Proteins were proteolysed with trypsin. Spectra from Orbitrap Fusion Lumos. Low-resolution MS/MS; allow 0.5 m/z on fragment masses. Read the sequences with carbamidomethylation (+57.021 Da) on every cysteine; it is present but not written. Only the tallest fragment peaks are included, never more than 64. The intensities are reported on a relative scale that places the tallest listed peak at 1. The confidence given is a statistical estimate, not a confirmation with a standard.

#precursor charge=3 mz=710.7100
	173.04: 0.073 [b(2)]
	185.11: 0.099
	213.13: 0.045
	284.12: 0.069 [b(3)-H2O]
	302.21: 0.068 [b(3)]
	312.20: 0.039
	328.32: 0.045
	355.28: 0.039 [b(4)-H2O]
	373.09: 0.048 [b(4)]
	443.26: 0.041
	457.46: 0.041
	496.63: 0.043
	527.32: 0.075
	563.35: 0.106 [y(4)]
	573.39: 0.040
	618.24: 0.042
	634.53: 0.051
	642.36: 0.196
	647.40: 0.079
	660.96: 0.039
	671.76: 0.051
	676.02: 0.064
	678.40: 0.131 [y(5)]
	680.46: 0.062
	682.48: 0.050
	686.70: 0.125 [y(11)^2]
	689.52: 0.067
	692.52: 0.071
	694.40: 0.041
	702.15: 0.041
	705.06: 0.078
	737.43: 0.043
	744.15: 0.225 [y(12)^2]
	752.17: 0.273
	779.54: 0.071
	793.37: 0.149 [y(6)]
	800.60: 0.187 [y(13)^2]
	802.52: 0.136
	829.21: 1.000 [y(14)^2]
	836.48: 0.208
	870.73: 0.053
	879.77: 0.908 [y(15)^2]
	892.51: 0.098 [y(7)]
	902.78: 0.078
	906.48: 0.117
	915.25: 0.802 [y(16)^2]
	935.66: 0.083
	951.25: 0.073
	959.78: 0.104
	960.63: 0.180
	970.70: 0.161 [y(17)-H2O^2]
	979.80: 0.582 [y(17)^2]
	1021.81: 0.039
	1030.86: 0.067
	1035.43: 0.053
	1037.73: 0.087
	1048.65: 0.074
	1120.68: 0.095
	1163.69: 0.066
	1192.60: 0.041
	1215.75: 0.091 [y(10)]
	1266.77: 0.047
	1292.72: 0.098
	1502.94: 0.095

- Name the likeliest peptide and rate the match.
  1) ATEATGIDRPLLVDDFLQR, probability 99%

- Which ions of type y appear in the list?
  y4, y5, y6, y7, y10, y11, y12, y13, y14, y15, y16 and y17.

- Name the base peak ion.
  You are looking at y(14)^2 at m/z 829.21, which corresponds to the last 14 residues (GIDRPLLVDDFLQR), charge 2+.

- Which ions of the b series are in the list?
  b2, b3 and b4.

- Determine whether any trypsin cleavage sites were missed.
  Count: 0.